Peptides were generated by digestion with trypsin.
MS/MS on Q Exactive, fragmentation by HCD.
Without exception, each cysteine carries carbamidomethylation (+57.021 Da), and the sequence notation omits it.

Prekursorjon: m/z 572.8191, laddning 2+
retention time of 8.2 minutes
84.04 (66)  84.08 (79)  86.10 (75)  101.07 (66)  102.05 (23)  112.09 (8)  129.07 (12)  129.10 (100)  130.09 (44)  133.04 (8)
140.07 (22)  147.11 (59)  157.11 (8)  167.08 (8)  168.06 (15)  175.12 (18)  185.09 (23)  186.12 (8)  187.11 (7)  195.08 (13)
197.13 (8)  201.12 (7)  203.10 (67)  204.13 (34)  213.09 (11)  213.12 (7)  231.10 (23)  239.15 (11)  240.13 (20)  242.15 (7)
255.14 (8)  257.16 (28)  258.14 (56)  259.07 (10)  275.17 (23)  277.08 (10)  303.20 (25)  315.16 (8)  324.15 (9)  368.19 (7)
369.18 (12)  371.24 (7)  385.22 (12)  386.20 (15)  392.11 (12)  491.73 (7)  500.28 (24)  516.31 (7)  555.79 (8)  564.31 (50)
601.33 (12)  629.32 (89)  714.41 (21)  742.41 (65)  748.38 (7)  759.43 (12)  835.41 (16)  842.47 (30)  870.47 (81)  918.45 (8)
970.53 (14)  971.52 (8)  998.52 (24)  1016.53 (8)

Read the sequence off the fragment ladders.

With a charge of 2+, the precursor at m/z 572.8191 amounts to 1143.624 Da as a neutral molecule.

y ladder as read from the C-terminus, with water plus a proton (19.018) as the base:
y1 147.11: +128.09 = K
y2 275.17: +128.06 = Q
y4 516.31: +241.14 = possibly L/I + Q (order not shown)
From the final y ion to the whole peptide (MH+): 628.32 = a stretch of undetermined residues

For the b series, read from the N-terminus and start from a proton (1.007):
b ion 371.24: +370.23 = a stretch of undetermined residues
b ion 500.28: +129.04 = E
b ion 629.32: +129.04 = E
b ion 742.41: +113.09 = L/I
b ion 870.47: +128.06 = Q
b ion 998.52: +128.05 = Q
Remaining mass between the last b ion and MH+ - H2O: 128.10 = K

From these steps alone: [gap 370.23]EELQQK. Leu and Ile weigh the same, so both are written L.

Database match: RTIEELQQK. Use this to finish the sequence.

370.23: RTI, 370.233 by calculation
Whole peptide: calculated 1143.625 Da, measured 1143.624.

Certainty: high, 99%
Peaks accounted for: y1-H2O at 129.10 | b5 at 629.32 | b7 at 870.47 | imm K-NH3 at 84.08 | imm L/I at 86.10 | imm E-H2O at 84.04 | imm Q at 101.07 | b6 at 742.41 | y1 at 147.11 | y2-NH3 at 258.14 | prec-NH3²⁺ at 564.31 | y1-NH3 at 130.09 | a7 at 842.47 | y2-H2O at 257.16 | b4 at 500.28 | b8 at 998.52 | y2 at 275.17 | imm E at 102.05 | a6 at 714.41 | y3-NH3 at 386.20 | a8 at 970.53 | a5 at 601.33 | y3-H2O at 385.22 | imm R-NH3 at 112.09 | b5²⁺ at 315.16 | y4 at 516.31 | int. LQ at 242.15 | b3 at 371.24